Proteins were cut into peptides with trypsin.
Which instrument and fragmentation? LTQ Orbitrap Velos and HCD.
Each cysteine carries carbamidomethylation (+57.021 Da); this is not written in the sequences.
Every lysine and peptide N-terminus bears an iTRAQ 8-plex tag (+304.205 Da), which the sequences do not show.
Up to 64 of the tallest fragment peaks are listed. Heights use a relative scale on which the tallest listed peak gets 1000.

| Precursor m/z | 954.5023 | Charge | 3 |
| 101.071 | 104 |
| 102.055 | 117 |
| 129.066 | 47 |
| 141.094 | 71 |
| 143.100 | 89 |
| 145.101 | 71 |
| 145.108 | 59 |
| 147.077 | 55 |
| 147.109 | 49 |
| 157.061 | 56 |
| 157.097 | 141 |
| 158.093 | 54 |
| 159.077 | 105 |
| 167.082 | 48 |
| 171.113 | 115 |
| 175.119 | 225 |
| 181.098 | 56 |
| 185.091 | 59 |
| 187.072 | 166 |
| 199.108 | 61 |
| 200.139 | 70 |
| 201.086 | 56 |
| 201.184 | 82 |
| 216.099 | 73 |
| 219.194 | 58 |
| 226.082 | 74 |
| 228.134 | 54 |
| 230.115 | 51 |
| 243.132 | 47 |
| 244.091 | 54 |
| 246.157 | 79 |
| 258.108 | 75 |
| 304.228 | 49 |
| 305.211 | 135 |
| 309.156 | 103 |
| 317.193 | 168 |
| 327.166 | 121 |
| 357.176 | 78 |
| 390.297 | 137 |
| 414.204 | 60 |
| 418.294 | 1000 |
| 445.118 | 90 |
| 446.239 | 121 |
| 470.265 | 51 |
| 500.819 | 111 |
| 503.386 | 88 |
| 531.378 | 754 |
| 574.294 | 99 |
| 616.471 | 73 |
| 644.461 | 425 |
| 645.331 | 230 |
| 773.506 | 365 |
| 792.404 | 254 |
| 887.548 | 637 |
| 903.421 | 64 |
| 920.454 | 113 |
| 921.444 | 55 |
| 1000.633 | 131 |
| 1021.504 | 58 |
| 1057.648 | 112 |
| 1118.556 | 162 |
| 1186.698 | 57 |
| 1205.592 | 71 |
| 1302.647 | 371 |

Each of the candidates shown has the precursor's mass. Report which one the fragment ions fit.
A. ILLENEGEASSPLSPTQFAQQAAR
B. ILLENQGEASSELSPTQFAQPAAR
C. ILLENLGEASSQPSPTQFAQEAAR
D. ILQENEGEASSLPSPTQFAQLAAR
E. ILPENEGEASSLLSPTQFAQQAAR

C
Matched ions (b and y): 8 for A, 8 for B, 20 for C, 5 for D and 5 for E.

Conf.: 99%
Assigned peaks: Q immonium (101.071), E immonium (102.055), internal PS-CO (157.097), y1-NH3 (158.093), internal AS (159.077), internal PS-H2O (167.082), internal LG (171.113), y1 (175.119), internal PT-H2O (181.098), internal PS (185.091), internal GE (187.072), internal PT (199.108), internal NL-CO (200.139), internal EA (201.086), internal SQ (216.099), internal EN-H2O (226.082), internal NL (228.134), internal TQ (230.115), internal LE (243.132), internal EN (244.091), y2 (246.157), internal QE (258.108), tag ion (305.211), internal PTQ-H2O (309.156), y3 (317.193), internal PTQ (327.166), internal LEN (357.176), a1 (390.297), internal ENLG (414.204), b1 (418.294), y4 (446.239), internal LLEN (470.265), a2 (503.386), b2 (531.378), y5 (574.294), a3 (616.471), b3 (644.461), y6 (645.331), b4 (773.506), y7 (792.404), b5 (887.548), y8-NH3 (903.421), y8 (920.454), y8+i (921.444), b6 (1000.633), y9 (1021.504), b7 (1057.648), y10 (1118.556), b8 (1186.698), y11 (1205.592), y12 (1302.647)